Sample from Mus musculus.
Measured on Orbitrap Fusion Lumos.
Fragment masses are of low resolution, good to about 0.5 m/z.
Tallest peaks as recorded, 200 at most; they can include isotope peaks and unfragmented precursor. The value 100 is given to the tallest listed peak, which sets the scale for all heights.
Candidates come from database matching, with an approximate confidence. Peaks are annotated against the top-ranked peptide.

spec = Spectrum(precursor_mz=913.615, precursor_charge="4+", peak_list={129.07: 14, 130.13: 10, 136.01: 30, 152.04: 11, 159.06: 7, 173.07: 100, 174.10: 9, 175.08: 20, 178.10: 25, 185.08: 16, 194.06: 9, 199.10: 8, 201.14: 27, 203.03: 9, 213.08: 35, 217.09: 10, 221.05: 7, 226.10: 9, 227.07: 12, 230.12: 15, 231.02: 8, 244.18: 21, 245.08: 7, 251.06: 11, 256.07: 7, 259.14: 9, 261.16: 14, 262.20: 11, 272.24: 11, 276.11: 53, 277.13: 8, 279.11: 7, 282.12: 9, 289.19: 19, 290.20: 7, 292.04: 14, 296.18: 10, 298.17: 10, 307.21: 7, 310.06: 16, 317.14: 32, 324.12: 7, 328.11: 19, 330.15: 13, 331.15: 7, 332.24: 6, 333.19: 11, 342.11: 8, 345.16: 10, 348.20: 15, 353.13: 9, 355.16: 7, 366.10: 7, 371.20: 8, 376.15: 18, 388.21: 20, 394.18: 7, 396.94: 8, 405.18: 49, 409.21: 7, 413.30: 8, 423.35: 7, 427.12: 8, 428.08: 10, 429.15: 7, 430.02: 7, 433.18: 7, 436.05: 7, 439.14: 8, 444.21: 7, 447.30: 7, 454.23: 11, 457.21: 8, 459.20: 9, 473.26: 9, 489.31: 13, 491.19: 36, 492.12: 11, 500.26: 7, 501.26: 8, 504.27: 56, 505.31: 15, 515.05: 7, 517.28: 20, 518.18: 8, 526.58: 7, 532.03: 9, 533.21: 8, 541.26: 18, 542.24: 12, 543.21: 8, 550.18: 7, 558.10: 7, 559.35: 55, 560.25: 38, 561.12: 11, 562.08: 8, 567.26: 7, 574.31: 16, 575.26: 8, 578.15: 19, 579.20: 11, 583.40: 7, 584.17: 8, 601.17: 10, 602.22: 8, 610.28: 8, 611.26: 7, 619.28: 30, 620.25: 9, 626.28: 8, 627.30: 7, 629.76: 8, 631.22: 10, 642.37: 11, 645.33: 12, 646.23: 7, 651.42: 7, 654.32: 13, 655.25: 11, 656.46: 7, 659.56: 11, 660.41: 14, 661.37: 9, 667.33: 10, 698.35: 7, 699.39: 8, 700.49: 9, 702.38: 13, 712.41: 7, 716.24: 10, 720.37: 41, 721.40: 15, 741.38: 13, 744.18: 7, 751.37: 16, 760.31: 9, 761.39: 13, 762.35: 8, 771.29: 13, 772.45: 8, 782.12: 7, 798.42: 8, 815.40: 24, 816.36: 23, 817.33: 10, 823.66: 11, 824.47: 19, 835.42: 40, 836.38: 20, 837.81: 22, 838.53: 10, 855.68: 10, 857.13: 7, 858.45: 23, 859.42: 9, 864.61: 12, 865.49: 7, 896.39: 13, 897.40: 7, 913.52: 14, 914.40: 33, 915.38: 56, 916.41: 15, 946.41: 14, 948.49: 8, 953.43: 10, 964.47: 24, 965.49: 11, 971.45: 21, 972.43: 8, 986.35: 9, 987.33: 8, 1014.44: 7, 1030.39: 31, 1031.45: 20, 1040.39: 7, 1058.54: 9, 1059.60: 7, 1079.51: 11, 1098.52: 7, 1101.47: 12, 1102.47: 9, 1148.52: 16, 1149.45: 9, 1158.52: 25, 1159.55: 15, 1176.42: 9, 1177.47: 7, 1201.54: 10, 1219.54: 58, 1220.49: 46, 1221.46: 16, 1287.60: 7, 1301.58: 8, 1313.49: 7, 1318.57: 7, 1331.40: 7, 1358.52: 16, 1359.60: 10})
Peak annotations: y1 +R 175.08; y2 +T 276.11; y3 +E 405.18; y4 +V 504.27; y5 +D 619.28; y6 +T 720.37; y7 +D 835.42; y8 +E 964.47; y9 +D 1079.51; b2 +TV 201.14; b5 +STQ 517.28; b6 +H 654.32; b7 +S 741.38; b9 +TE 971.45; b10 +S 1058.54; b12 +QD 1301.58; y3-NH3 388.21; y6-H2O 702.38; y8-H2O 946.41; y10-H3PO4 1148.52; y11-H3PO4 1219.54; y12-H3PO4 1318.57; y17-H3PO4(2+) 948.49; b5-NH3 500.26; b9-H2O 953.43; a2 173.07; y2-NH3 or b5(2+) 259.14; b4-H2O or b7(2+) 371.20; immonium Y 136.01; y4 13C 505.31; b5 13C 518.18; y5 13C 620.25; y6 13C 721.40; y7 13C 836.38; y8 13C 965.49; b9 13C 972.43; b10 13C 1059.60; y10-H3PO4 13C 1149.45; y11-H3PO4 13C 1220.49
Sequence: TVSTQHSTESQDNDQPDYDSVAS[Phospho]DEDTDVETR (prob. 60%) or TVSTQHSTES[Phospho]QDNDQPDYDSVASDEDTDVETR (prob. 30%) or TVSTQHSTESQDNDQPDYDS[Phospho]VASDEDTDVETR (prob. 5%)
Measured neutral mass: 3650.431 Da